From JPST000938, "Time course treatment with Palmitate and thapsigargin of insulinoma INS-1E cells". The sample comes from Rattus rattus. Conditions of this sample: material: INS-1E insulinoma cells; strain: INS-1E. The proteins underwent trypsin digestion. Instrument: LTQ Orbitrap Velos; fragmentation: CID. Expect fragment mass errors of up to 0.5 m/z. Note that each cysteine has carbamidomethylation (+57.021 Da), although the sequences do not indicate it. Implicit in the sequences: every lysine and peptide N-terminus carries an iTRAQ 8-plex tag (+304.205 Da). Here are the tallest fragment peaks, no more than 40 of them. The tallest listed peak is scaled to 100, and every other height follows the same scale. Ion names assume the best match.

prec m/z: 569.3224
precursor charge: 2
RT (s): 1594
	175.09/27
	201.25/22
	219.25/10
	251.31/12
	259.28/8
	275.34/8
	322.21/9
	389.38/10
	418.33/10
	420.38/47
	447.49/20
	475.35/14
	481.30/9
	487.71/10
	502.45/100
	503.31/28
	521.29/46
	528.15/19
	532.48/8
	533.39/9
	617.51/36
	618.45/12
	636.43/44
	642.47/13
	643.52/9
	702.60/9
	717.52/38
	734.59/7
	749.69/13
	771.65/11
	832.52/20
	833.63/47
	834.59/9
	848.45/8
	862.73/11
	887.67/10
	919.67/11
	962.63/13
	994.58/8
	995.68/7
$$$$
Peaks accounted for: 502.45: y4, 521.29: b2, 636.43: b3, 617.51: y5, 175.09: y1, 749.69: b4, 862.73: b5, 389.38: y3, 259.28: y2-NH3
Proposed sequence: TDDLITR
ID confidence: secure, 98%
Mods: only the fixed ones | Calculated monoisotopic mass: 1136.6344 Da | Backbone bonds with an ion: 5 of 6 | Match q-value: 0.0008 | Protein: CCR4-NOT transcription complex, subunit 1 (Cnot1, G3V7M0) | Order not shown by the fragments: T1-D2